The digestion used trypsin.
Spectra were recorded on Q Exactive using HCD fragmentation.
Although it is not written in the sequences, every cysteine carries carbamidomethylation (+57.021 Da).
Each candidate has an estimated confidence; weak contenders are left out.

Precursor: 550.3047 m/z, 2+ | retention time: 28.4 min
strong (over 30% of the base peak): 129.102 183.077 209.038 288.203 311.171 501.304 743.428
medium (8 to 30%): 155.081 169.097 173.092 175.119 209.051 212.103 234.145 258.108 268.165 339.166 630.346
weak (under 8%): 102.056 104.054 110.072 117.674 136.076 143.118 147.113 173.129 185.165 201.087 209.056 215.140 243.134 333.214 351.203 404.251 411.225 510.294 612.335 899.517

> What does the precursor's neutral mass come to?
(m/z − 1.00728) × 2 = 1098.595 Da.

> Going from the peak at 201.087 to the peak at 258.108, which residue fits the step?
Taking the difference yields 57.021, in agreement with glycine (G), residue mass 57.021.

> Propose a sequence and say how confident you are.
EAGVLEPAVSK - secure, 99%

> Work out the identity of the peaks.
102.056 = a1, 129.102 = y1-H2O, 147.113 = y1, 173.092 = a2, 183.077 = b2-H2O, 201.087 = b2, 234.145 = y2, 258.108 = b3, 268.165 = int(PAV), 333.214 = y3, 339.166 = b4-H2O, 404.251 = y4, 411.225 = int(LEPA), 501.304 = y5, 612.335 = y6-H2O, 630.346 = y6, 743.428 = y7, 899.517 = y9

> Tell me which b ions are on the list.
b2 and b3.